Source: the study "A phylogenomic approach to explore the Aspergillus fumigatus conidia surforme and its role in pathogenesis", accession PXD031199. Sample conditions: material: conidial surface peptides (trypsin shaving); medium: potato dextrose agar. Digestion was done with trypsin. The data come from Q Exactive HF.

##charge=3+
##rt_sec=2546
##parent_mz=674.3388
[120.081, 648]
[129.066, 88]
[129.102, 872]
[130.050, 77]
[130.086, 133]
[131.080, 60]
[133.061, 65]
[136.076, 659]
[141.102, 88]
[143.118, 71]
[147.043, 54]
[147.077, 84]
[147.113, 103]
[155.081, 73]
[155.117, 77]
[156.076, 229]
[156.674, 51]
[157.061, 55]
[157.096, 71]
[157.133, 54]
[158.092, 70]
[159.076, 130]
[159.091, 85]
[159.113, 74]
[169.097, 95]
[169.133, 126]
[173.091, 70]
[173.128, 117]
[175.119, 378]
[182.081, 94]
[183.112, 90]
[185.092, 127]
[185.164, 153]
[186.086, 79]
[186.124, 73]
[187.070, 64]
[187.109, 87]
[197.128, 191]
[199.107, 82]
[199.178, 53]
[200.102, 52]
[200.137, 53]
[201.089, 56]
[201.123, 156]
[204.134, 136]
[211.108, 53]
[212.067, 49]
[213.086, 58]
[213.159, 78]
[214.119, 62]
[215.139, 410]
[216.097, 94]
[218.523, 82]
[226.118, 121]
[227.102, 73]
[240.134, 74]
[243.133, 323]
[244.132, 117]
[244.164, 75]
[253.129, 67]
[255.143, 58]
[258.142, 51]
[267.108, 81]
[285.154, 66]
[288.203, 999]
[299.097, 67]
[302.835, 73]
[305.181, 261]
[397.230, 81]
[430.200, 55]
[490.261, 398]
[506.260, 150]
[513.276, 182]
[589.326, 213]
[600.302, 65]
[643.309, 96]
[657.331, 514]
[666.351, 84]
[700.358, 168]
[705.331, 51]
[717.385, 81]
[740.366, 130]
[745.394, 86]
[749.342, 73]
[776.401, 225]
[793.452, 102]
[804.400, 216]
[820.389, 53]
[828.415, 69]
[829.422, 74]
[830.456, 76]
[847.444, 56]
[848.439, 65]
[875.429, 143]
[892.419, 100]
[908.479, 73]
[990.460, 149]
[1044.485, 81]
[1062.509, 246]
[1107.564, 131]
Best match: RAAVDSGFADNSLQVGQTGK
Conf.: 99%
Mods: none; Calculated monoisotopic mass: 2019.9974 Da; Error: -1.4 ppm; Matched intensity: 34%; Cleavages seen: 12 of 19; Observed mass: 2019.995 Da
Peak assignments:
y1+: 147.113
y2+: 204.134
y3+: 305.181
y5+: 490.261
y6+: 589.326
y7+: 717.385
b5+: 513.276
b6+: 600.302
b7+: 657.331
b8+: 804.400
b9+: 875.429
b10+: 990.460
y1-H2O+: 129.102
y1-NH3+: 130.086
y2-H2O+: 186.124
y2-NH3+: 187.109
y7-NH3+: 700.358
a8+: 776.401
a9+: 847.444
int QVG: 285.154
immonium F: 120.081